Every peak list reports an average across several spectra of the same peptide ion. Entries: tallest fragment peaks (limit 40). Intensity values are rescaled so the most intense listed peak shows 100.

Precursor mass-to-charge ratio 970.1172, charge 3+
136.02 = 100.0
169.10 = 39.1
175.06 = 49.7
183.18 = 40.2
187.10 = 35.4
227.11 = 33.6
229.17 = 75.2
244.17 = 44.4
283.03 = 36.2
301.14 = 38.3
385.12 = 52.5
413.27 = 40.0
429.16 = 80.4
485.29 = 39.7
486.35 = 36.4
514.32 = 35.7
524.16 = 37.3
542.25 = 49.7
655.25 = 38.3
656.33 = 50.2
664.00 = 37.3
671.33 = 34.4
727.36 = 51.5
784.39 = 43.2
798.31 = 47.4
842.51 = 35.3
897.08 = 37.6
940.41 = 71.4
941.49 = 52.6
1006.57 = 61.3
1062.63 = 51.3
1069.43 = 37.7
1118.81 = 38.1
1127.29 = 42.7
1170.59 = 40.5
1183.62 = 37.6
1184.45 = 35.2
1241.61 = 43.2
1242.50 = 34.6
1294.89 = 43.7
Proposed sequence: LDALEIELGYYEEQ[Deamidated]ATEAAAAEENHK
Confidence: secure, 99%
Mods: deamidation on Q14; Formula: C126H190N30O49; Monoisotopic mass: 2907.3298 Da; Intensity explained: 50%; Bonds covered: 13 of 25; Residues whose order the peaks leave open: L1-D2, A3-L4, G9-Q14, E22-K26
Fragment matches: 656.33 y5; 727.36 y6; 798.31 y7; 940.41 y9; 1069.43 y10; 1170.59 y11; 1241.61 y12; 1006.57 y18(2+); 671.33 y18(3+); 229.17 b2; 413.27 b4; 542.25 b5; 655.25 b6; 784.39 b7; 1127.29 b21(2+); 136.02 Y immonium; 941.49 y9 isotope; 1242.50 y12 isotope

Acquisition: This one is from Zea mays. Tandem mass spectra were obtained by HCD. Fragment tolerance: 0.5 m/z.